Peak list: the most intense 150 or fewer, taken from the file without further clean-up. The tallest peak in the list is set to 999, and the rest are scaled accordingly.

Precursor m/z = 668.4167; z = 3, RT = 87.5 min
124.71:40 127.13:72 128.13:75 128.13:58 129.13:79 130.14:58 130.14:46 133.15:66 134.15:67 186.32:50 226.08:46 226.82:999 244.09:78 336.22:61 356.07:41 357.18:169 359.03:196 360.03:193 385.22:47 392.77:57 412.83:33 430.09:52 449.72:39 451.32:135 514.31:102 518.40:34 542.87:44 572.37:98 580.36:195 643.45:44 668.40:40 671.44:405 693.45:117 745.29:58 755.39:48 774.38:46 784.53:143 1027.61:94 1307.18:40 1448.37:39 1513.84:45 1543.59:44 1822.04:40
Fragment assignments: tag reporter at 127.13; tag reporter at 128.13; tag reporter at 128.13; tag reporter at 129.13; tag reporter at 130.14; tag reporter at 130.14; tag reporter at 133.15; tag reporter at 134.15; LQD internal at 357.18; y1 at 451.32; b3 at 572.37; y2 at 580.36; a4 at 643.45; b4 at 671.44; y3 at 693.45; b5 at 784.53; b7 at 1027.61
Candidate: [TMTpro]-GPLVLQDVALIEK[TMTpro] (99%)
Theoretical neutral mass: 2002.2324 Da | Precursor error: -2.0 ppm | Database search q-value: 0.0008 | Protein match: catalase (katA, Q6MNT2) | Location: 43-55 | Taxon: Bdellovibrio bacteriovorus | Neutral mass: 2002.228 Da | Order taken from the database: G1-L3, Q6-D7, V8-L10

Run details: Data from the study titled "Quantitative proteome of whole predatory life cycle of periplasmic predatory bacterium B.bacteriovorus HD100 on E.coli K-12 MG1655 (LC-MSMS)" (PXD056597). The specimen is from Bdellovibrio bacteriovorus HD100. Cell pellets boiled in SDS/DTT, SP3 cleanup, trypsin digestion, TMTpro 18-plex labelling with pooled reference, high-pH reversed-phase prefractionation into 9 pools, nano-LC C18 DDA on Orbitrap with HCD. Experimental condition: strain: HD100 and K-12 MG1655; material: cell pellet; genotype: wild type; medium: Ca/HEPES buffer. Cleaved with trypsin. MS instrument: Orbitrap Fusion Lumos.